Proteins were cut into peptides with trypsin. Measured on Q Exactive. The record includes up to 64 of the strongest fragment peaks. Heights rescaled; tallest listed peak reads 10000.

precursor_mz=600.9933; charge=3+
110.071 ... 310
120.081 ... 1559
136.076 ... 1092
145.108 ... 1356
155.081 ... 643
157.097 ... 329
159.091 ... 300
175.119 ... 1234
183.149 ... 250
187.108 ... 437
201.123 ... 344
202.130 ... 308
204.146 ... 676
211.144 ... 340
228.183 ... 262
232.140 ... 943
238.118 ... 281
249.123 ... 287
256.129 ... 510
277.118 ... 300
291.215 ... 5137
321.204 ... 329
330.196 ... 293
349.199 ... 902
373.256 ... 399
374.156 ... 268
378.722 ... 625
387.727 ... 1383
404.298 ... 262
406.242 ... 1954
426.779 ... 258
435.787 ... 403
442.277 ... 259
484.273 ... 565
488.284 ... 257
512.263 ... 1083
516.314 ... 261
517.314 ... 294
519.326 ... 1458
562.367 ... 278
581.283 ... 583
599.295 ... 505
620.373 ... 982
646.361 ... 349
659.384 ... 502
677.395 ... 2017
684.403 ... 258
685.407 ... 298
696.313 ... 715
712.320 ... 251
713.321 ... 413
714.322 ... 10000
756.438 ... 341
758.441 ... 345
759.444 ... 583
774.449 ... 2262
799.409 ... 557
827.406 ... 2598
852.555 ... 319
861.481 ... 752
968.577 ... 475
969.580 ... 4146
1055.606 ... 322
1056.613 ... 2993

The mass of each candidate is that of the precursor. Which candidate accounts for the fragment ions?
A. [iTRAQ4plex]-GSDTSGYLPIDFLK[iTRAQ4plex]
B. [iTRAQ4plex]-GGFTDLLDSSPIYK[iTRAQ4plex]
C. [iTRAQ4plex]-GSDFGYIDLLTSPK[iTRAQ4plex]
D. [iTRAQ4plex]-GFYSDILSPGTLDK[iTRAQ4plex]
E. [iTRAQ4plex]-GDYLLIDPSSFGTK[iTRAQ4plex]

(D)
Tally of matched b and y ions: 3 for A, 2 for B, 2 for C, 14 for D and 2 for E.

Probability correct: 0.99
Peak labels:
* 120.081 = immonium F
* 136.076 = immonium Y
* 145.108 = tag ion
* 155.081 = PG internal
* 201.123 = LS internal
* 202.130 = b(1)
* 238.118 = PGT-H2O internal
* 256.129 = PGT internal
* 291.215 = y(1)
* 321.204 = a(2)
* 330.196 = y(5)-H2O(2+)
* 349.199 = b(2)
* 378.722 = y(6)-H2O(2+)
* 387.727 = y(6)(2+)
* 406.242 = y(2)
* 484.273 = a(3)
* 512.263 = b(3)
* 519.326 = y(3)
* 581.283 = b(4)-H2O
* 599.295 = b(4)
* 620.373 = y(4)
* 659.384 = y(5)-H2O
* 677.395 = y(5)
* 696.313 = b(5)-H2O
* 714.322 = b(5)
* 756.438 = y(6)-H2O
* 774.449 = y(6)
* 799.409 = a(6)
* 827.406 = b(6)
* 861.481 = y(7)